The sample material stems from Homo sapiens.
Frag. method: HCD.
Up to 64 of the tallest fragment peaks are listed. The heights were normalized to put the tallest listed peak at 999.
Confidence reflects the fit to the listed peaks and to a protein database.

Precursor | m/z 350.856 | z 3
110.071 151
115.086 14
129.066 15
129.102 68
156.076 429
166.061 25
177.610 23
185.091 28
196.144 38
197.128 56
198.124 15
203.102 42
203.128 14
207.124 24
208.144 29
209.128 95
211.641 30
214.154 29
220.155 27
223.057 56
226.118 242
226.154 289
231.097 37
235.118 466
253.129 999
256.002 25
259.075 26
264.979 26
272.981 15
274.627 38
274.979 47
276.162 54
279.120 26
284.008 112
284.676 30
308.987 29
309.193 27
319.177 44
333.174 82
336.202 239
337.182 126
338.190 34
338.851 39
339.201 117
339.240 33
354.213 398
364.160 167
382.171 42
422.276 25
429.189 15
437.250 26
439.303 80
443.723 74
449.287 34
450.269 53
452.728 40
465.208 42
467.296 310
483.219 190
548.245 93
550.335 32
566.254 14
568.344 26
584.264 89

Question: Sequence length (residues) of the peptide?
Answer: The peptide is 9 residues long.

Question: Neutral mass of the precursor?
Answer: (m/z − 1.00728) × 3 = 1049.546 Da.

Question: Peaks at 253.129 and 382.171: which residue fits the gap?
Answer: Gap of 129.042 observed, consistent with residue mass 129.043 for glutamate (E).

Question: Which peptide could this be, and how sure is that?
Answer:
1) KPQITTEPH | 99%

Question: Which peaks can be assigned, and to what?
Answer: 110.071 Imm-H | 156.076 y1 | 177.610 b3++ | 185.091 int. TT-H2O | 198.124 int. PQ-CO | 203.102 int. TT | 208.144 b2-H2O | 209.128 b2-NH3 | 226.118 int. PQ | 226.154 b2 | 231.097 int. TE | 235.118 y2-H2O | 253.129 y2 | 276.162 b5-NH3++ | 284.676 b5++ | 336.202 b3-H2O | 337.182 b3-NH3 | 339.201 int. PQI | 354.213 b3 | 364.160 y3-H2O | 382.171 y3 | 439.303 a4 | 449.287 b4-H2O | 450.269 b4-NH3 | 452.728 y8-H2O++ | 465.208 y4-H2O | 467.296 b4 | 483.219 y4 | 550.335 b5-H2O | 566.254 y5-H2O | 568.344 b5 | 584.264 y5